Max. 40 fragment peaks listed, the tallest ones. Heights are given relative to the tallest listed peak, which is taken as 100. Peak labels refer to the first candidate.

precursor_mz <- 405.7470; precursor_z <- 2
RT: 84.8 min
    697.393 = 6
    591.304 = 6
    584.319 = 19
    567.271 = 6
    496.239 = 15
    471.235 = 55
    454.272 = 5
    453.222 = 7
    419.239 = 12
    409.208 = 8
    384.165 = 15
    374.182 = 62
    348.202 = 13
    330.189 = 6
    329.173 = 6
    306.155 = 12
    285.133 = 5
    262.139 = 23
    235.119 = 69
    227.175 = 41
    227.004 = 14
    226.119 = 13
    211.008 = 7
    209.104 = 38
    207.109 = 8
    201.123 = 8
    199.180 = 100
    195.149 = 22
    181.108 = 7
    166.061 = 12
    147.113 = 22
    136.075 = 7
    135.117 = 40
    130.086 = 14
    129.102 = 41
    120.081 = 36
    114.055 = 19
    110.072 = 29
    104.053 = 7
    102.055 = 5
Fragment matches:
374.182: y3
471.235: y4
584.319: y5
227.175: b2
453.222: y4-H2O
199.180: a2
181.108: int HA-CO
209.104: int HA
235.119: int PH
306.155: int PHA
348.202: int LPH
419.239: int LPHA
110.072: H immonium
120.081: F immonium
First choice: LLLPHAF 95%
Calculated monoisotopic mass: 809.4800 Da | Precursor error: -0.6 ppm | Explained intensity: 60% | Cleavages seen: 3 of 6 | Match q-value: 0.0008 | From protein: Proline-rich protein PRCC (PRCC, Q92733) | Precursor neutral mass: 809.479 Da | Termini: one end was not made by the enzyme

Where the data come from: The sample material stems from Homo sapiens. The study asks which proteins act downstream of the PIP4K lipid kinases, which are linked to growth, metabolism and genome integrity. PIP4K2A, PIP4K2B or both were depleted in U2OS osteosarcoma cells and whole proteomes were compared with controls by LC-MS/MS, in four groups of three replicates. Conditions of this sample: strain: U2OS; material: cells. Protease used: trypsin. The peptides were measured on Q Exactive.